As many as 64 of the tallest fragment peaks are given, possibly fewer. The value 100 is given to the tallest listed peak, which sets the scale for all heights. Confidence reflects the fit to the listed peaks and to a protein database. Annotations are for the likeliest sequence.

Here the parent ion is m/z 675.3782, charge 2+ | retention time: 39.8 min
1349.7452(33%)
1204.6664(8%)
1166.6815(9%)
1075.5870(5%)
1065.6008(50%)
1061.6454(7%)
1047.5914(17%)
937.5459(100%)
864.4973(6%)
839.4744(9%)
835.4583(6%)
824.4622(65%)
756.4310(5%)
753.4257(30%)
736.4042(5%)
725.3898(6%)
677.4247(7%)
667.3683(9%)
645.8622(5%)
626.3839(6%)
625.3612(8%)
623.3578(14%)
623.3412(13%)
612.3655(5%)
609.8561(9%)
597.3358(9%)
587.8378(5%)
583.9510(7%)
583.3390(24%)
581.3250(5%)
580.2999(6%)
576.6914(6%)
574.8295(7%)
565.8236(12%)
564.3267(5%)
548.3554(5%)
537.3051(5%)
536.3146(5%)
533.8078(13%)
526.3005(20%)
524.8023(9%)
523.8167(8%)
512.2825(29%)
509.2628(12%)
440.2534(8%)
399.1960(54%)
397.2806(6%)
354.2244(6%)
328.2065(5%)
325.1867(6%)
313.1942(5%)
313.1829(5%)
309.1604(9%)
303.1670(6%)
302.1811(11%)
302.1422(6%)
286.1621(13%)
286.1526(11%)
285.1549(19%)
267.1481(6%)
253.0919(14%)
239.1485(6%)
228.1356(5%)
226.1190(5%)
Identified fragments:
399.1960,y3 +HDK
512.2825,y4 +L
625.3612,y5 +L
753.4257,y6 +Q
824.4622,y7 +A
937.5459,y8 +I
1065.6008,y9 +Q
285.1549,b3 +NAV
526.3005,b5 +QI
597.3358,b6 +A
725.3898,b7 +Q
736.4042,y6-NH3
1047.5914,y9-H2O
267.1481,b3-H2O
580.2999,b6-NH3
1349.7452,parent
228.1356,internal-VQ
253.0919,internal-HD
Shortlist:
1) NAVQIAQLLHDK (confidence 99%)
Modified residues: none; Monoisotopic mass: 1348.7463 Da; Error: -3.3 ppm; Share of listed intensity explained: 57%; Bond coverage: 7 of 11; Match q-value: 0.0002; From protein: Aspartate-semialdehyde dehydrogenase (asd, A0A0H3C356); Location: 322-333; Neutral mass: 1348.742 Da

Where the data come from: The sample was prepared from Caulobacter vibrioides NA1000. Conditions of this sample: strain: NA1000; material: whole cells. Digestion was done with trypsin. The instrument in this experiment was timsTOF Pro.